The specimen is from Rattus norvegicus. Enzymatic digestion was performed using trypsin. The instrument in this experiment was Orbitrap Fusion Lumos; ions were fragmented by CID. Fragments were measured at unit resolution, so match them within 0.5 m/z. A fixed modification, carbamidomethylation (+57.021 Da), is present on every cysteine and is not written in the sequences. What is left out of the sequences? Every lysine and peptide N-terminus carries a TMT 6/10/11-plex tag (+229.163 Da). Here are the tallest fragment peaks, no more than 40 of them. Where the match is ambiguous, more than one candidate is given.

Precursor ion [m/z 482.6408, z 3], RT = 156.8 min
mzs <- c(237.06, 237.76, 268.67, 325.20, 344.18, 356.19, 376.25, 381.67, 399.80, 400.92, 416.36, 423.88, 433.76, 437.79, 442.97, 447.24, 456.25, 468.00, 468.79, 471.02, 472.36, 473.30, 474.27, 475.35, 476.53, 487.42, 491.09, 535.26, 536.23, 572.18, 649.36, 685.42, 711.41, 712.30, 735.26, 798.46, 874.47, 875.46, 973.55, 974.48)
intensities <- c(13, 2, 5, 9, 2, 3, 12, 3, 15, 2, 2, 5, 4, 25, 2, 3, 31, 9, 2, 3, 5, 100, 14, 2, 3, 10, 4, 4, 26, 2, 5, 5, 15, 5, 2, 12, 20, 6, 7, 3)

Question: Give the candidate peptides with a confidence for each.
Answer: {"LTPIGYVPK": "98%"}

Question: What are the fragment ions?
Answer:
376.25: y_1
473.30: y_2
237.06: y_2++
711.41: b_5
356.19: b_5++
874.47: b_6
437.79: b_6++
973.55: b_7
487.42: b_7++
536.23: b_8++
456.25: y_2-NH3
416.36: a_2
474.27: y_2 13C
712.30: b_5 13C
875.46: b_6 13C
974.48: b_7 13C

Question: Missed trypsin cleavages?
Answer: No missed cleavages.

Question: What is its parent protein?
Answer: Phosphoenolpyruvate carboxykinase, cytosolic [GTP] (Pck1, P07379), residues 552 to 560.

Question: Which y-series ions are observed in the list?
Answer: y1 and y2.

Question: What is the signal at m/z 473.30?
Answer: m/z 473.30 = y_2; the last 2 residues (PK), charge 1+.